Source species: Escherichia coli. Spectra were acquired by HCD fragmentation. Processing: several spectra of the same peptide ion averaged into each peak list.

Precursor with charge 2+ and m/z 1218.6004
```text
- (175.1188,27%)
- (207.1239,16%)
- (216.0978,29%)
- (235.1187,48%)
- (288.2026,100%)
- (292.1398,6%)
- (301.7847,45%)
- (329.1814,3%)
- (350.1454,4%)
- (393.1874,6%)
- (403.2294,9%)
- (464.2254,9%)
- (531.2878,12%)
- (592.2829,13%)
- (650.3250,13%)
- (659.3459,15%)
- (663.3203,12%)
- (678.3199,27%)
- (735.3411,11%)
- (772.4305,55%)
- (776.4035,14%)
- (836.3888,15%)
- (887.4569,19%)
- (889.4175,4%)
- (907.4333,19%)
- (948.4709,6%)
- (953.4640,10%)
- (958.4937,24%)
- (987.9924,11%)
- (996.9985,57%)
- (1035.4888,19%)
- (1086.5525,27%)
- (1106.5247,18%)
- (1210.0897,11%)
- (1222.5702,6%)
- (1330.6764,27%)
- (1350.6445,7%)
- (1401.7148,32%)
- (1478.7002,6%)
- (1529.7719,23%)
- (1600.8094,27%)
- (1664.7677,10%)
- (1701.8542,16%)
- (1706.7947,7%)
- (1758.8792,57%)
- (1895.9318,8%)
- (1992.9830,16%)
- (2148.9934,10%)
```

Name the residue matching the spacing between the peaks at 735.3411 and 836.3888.
Delta = 101.0477; match: threonine (T) (residue mass 101.0477).

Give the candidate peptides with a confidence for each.
TNIDPHGTAQALMQADLQQDLR (prob. 99%)

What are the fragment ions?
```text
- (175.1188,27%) [y_1]
- (207.1239,16%) [int(PH-CO)]
- (216.0978,29%) [b_2]
- (235.1187,48%) [int(PH)]
- (288.2026,100%) [y_2]
- (292.1398,6%) [int(PHG)]
- (301.7847,45%) [none]
- (329.1814,3%) [b_3]
- (350.1454,4%) [int(DPH)]
- (393.1874,6%) [int(PHGT)]
- (403.2294,9%) [y_3]
- (464.2254,9%) [int(PHGTA)]
- (531.2878,12%) [y_4]
- (592.2829,13%) [int(PHGTAQ)]
- (650.3250,13%) [a_6]
- (659.3459,15%) [y_5]
- (663.3203,12%) [none]
- (678.3199,27%) [b_6]
- (735.3411,11%) [b_7]
- (772.4305,55%) [y_6]
- (776.4035,14%) [none]
- (836.3888,15%) [b_8]
- (887.4569,19%) [y_7]
- (889.4175,4%) [none]
- (907.4333,19%) [b_9]
- (948.4709,6%) [y_17++]
- (953.4640,10%) [b_18++]
- (958.4937,24%) [y_8]
- (987.9924,11%) [y_18-H2O++]
- (996.9985,57%) [y_18++]
- (1035.4888,19%) [b_10]
- (1086.5525,27%) [y_9]
- (1106.5247,18%) [b_11]
- (1210.0897,11%) [prec-NH3++]
- (1222.5702,6%) [none]
- (1330.6764,27%) [y_11]
- (1350.6445,7%) [b_13]
- (1401.7148,32%) [y_12]
- (1478.7002,6%) [b_14]
- (1529.7719,23%) [y_13]
- (1600.8094,27%) [y_14]
- (1664.7677,10%) [b_16]
- (1701.8542,16%) [y_15]
- (1706.7947,7%) [none]
- (1758.8792,57%) [y_16]
- (1895.9318,8%) [y_17]
- (1992.9830,16%) [y_18]
- (2148.9934,10%) [b_20]
```